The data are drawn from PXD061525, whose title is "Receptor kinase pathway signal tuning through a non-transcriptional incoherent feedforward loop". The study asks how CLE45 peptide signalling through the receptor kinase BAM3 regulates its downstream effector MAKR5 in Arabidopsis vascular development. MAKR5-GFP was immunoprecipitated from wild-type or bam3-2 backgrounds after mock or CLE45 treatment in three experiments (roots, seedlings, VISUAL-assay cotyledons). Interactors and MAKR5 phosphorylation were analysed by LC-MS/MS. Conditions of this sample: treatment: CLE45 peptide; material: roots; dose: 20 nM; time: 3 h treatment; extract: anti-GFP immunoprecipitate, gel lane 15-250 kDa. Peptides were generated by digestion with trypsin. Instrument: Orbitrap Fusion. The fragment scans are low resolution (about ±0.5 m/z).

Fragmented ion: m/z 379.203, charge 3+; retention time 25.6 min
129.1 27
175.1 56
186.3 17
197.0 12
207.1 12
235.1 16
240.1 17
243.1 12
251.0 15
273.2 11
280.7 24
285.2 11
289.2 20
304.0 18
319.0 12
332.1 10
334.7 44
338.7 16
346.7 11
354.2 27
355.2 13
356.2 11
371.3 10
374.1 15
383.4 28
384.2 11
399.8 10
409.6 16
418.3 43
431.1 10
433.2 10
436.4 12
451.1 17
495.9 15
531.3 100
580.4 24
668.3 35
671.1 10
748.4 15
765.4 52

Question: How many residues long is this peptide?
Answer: 10 amino acid residues.

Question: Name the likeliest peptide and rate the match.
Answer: {"KGANPHLQDR": "high, 99%"}

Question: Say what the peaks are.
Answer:
ion	m/z
b3++	129.1
y1	175.1
b4++ or b2	186.3
y2-NH3	273.2
y5++	334.7
b4	371.3
y6++	383.4
y3	418.3
y4	531.3
y5	668.3
y6-NH3	748.4
y6	765.4

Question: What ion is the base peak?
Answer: Ion: y4. m/z: 531.3. Corresponds to the last 4 residues (LQDR), charge 1+.

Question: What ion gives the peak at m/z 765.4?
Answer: m/z 765.4 is labelled y6, which refers to the last 6 residues (PHLQDR), charge 1+.